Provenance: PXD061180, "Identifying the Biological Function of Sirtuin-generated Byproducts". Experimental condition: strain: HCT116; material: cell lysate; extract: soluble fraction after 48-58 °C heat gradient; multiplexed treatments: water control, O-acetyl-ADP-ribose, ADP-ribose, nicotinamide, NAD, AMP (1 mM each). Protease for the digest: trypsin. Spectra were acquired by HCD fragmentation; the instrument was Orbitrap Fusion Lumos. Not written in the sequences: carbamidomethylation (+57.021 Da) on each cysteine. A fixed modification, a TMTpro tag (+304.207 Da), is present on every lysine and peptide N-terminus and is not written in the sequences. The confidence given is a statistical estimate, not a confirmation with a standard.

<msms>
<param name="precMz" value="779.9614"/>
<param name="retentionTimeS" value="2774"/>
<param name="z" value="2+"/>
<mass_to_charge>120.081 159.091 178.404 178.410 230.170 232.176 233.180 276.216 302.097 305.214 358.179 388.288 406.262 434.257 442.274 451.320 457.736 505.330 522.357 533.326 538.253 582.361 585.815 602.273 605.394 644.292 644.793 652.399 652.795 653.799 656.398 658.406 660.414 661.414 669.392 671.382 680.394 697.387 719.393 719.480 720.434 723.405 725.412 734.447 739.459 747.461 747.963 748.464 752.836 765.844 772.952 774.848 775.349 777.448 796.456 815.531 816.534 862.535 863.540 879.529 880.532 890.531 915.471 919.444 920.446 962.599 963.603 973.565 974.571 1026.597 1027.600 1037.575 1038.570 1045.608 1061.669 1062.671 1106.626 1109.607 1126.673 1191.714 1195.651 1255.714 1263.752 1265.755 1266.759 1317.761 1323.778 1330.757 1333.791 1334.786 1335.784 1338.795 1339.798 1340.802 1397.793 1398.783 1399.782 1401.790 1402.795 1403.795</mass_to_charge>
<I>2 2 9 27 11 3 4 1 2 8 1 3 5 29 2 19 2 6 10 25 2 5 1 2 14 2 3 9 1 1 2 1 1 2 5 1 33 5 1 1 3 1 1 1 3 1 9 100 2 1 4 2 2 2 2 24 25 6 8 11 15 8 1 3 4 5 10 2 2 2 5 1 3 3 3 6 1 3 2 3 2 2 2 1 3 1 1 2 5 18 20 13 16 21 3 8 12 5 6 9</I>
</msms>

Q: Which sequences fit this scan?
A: EVFPIM(+15.99)AK 0.99

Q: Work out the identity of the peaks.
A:
| m/z | ion |
|---|---|
| 120.081 | Imm-F |
| 305.214 | intact tag |
| 358.179 | internal PIM(+15.99) |
| 406.262 | a1 |
| 434.257 | b1 |
| 451.320 | y1 |
| 505.330 | a2 |
| 522.357 | y2 |
| 533.326 | b2 |
| 605.394 | y3-64 |
| 652.399 | a3 |
| 669.392 | y3 |
| 680.394 | b3 |
| 747.963 | precursor-64^2 |
| 777.448 | b4 |
| 815.531 | y5-64 |
| 816.534 | y5-64 13C |
| 862.535 | a5 |
| 879.529 | y5 |
| 890.531 | b5 |
| 962.599 | y6-64 |
| 973.565 | b6-64 |
| 1026.597 | y6 |
| 1037.575 | b6 |
| 1061.669 | y7-64 |

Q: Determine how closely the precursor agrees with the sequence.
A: The theoretical m/z is 779.9616, which gives an error of -0.2 ppm.